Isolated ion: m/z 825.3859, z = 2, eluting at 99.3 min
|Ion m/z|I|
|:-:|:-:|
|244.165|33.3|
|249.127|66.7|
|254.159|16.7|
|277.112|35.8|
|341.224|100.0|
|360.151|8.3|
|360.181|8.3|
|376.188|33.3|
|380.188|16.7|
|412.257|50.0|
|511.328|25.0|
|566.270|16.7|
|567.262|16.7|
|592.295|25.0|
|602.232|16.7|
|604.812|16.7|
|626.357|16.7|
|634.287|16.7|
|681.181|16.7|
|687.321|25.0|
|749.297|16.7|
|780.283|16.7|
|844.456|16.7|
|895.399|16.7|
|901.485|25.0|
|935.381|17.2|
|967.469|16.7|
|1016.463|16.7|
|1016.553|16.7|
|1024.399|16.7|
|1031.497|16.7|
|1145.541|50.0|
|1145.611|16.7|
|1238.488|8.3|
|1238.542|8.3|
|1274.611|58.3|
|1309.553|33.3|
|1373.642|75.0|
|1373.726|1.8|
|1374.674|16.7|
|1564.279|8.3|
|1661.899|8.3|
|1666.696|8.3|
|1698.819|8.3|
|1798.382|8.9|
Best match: FEVEEDGFADVAPPK (very high)
Mods: none | Chemical formula: C75H108N16O26 | Mass error: -2.9 ppm | Order not shown by the fragments: F1-E2, E5-D6, F8-A9, P14-K15
Annotated peaks:
mz,ion
244.165,y2+
249.127,a2+
341.224,y3+
376.188,b3+
412.257,y4+
511.328,y5+
626.357,y6+
687.321,y13++
749.297,b6+
844.456,y8+
901.485,y9+
935.381,b8-H2O+
1145.541,y11+
1238.542,b11+
1274.611,y12+
1309.553,b12+
1373.642,y13+

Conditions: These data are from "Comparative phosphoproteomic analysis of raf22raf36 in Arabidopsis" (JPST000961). Species sampled: Arabidopsis thaliana. The proteins had been digested by trypsin. Instrument for these spectra: TripleTOF 5600.